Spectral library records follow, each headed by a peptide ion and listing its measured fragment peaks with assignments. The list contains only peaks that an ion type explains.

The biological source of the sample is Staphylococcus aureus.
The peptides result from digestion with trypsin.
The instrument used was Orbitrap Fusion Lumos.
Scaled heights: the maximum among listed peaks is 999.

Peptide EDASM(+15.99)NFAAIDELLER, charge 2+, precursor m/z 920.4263
(120.080 27) "imm. F"
(175.118 83) "y1"
(217.063 23) "int SM(+15.99)-H2O"
(227.064 16) "b2-H2O"
(235.074 22) "int SM(+15.99)"
(245.076 59) "b2"
(262.084 34) "int M(+15.99)N"
(262.117 16) "int NF"
(298.102 24) "b3-H2O"
(304.161 49) "y2"
(316.113 23) "b3"
(349.116 43) "int SM(+15.99)N"
(358.163 19) "int IDE"
(385.134 37) "b4-H2O"
(409.153 23) "int M(+15.99)NF"
(417.246 54) "y3"
(496.187 16) "int SM(+15.99)NF"
(530.330 67) "y4"
(532.175 37) "b5-H2O"
(641.361 27) "y5-H2O"
(646.217 25) "b6-H2O"
(659.372 271) "y5"
(774.398 327) "y6"
(793.281 100) "b7-H2O"
(887.483 359) "y7"
(958.520 716) "y8"
(1011.547 20) "y9-H2O"
(1029.557 999) "y9"
(1176.625 466) "y10"
(1273.643 79) "y11-NH3"
(1290.667 547) "y11"
(1373.706 113) "y12-CH4SO"
(1437.701 33) "y12"
(1460.734 90) "y13-CH4SO"
ID confidence: 99%

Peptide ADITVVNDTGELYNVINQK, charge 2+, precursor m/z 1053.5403
(173.128 85) "int TV-CO"
(183.112 78) "int TV-H2O"
(187.070 55) "b2"
(197.128 106) "int IT-H2O"
(201.122 180) "int TV"
(215.138 87) "int IT"
(243.107 71) "int NQ"
(258.144 104) "y2-NH3"
(272.160 57) "a3"
(275.171 85) "y2"
(300.155 192) "b3"
(312.155 146) "int DIT-H2O"
(330.165 65) "int DIT"
(372.188 126) "y3-NH3"
(383.192 999) "b4-H2O"
(389.214 524) "y3"
(401.203 470) "b4"
(472.275 102) "a5"
(482.261 603) "b5-H2O"
(485.272 56) "y4-NH3"
(490.267 81) "int LYNV"
(500.271 230) "b5"
(502.298 504) "y4"
(601.366 211) "y5"
(698.381 76) "y6-NH3"
(715.409 405) "y6"
(878.474 436) "y7"
(991.557 319) "y8"
(1120.594 130) "y9"
(1177.622 410) "y10"
(1261.634 62) "y11-NH3"
(1278.670 427) "y11"
(1375.673 135) "y12-H2O"
(1393.699 311) "y12"
(1490.713 250) "y13-NH3"
(1507.741 876) "y13"
(1588.801 58) "y14-H2O"
(1589.790 142) "y14-NH3"
(1606.807 804) "y14"
(1705.875 89) "y15"
ID confidence: 99%

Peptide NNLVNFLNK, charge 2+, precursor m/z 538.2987
(129.102 124) "y1-H2O"
(212.065 183) "b2-NH3"
(229.092 368) "b2"
(261.155 189) "y2"
(342.174 184) "b3"
(374.242 117) "y3"
(635.352 447) "y5"
(734.420 999) "y6"
(847.501 490) "y7"
ID confidence: 99%

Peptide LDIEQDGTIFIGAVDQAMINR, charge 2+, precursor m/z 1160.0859
(120.080 50) "imm. F"
(197.129 46) "int TI-H2O"
(201.123 104) "a2"
(215.139 38) "int TI"
(225.123 35) "int IE-H2O"
(228.134 50) "int IN"
(229.117 81) "b2"
(242.151 68) "int IGA"
(243.134 93) "int IE"
(244.093 90) "int QD"
(258.108 34) "int EQ"
(289.162 64) "y2"
(340.151 57) "int DIE-H2O"
(343.160 107) "int VDQ"
(358.161 71) "int DIE"
(371.195 59) "int IEQ"
(604.320 51) "y5"
(732.384 270) "y6"
(847.411 92) "y7"
(854.397 64) "b8-H2O"
(946.493 97) "y8"
(1017.523 83) "y9"
(1074.538 804) "y10"
(1187.620 317) "y11"
(1334.687 999) "y12"
(1447.762 248) "y13"
(1548.790 107) "y14"
(1605.851 203) "y15"
(1720.885 117) "y16"
ID confidence: 95%